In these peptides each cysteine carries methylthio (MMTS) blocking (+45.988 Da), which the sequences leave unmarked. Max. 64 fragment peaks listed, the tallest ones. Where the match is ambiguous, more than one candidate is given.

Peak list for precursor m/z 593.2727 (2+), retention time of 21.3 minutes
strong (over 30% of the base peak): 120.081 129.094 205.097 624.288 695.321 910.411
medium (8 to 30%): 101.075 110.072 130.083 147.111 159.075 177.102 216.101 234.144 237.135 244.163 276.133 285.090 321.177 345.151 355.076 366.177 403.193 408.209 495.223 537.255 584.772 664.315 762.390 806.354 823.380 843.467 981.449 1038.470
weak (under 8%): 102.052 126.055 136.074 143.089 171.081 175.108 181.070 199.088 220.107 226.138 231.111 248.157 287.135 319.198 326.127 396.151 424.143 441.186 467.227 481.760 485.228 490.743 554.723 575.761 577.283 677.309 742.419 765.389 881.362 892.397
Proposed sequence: FGASQASESSSK - confident, 99%
Modified residues: none; Chemical formula: C48H76N14O21; Intensity explained: 57%; Cleavages seen: 11 of 11; Measured neutral mass: 1184.531 Da; Order taken from the database: none
Peak identities: immonium F at 120.081, y1 at 147.111, int(AS) at 159.075, a2 at 177.102, b2 at 205.097, y2 at 234.144, b3 at 276.133, int(ASQ) at 287.135, y3 at 321.177, y4 at 408.209, y5 at 537.255, y6 at 624.288, y7-18 at 677.309, y7 at 695.321, y8-17 at 806.354, y8 at 823.380, y9-18 at 892.397, y9 at 910.411, y10 at 981.449, y11 at 1038.470

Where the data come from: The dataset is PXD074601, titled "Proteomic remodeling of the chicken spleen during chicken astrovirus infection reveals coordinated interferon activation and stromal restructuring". Sample species: Gallus gallus. Experimental condition: strain: specific-pathogen-free White Leghorn; material: spleen; time: 4 days post-infection. Digested with trypsin. Mass spectrometer used: Q Exactive.